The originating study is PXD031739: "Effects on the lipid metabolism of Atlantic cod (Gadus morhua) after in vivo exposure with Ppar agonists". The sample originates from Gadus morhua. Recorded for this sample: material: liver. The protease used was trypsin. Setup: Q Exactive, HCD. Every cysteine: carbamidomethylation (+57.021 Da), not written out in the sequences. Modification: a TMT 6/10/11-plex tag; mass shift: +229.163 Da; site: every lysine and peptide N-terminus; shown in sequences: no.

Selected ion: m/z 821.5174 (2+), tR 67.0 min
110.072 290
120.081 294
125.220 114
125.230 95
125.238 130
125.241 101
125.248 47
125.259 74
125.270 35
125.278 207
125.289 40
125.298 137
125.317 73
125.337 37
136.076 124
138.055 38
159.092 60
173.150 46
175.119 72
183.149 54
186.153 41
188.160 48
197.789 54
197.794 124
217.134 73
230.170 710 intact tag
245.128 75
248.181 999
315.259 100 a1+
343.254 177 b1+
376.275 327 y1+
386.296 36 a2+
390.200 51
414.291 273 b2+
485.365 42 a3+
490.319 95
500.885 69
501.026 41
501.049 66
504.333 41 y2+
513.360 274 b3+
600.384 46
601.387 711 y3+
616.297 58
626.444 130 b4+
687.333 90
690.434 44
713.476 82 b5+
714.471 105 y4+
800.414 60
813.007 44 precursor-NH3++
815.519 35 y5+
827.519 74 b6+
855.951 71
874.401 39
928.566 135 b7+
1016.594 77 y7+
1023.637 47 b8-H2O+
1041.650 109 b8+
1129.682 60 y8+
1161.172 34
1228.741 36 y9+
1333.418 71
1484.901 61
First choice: LAVLSNTLPQK
P(correct): 0.99
Also possible: none found
PTMs: only the fixed ones
Molecular formula: C69[13C]8H134N16[15N]2O20
Monoisotopic mass: 1641.0231 Da
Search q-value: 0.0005
From protein: Ragulator complex protein LAMTOR1 (LAMTOR1, A0A8C4ZR10)
Residues: 92-102
Protein's organism: Gadus morhua
Order taken from the database: none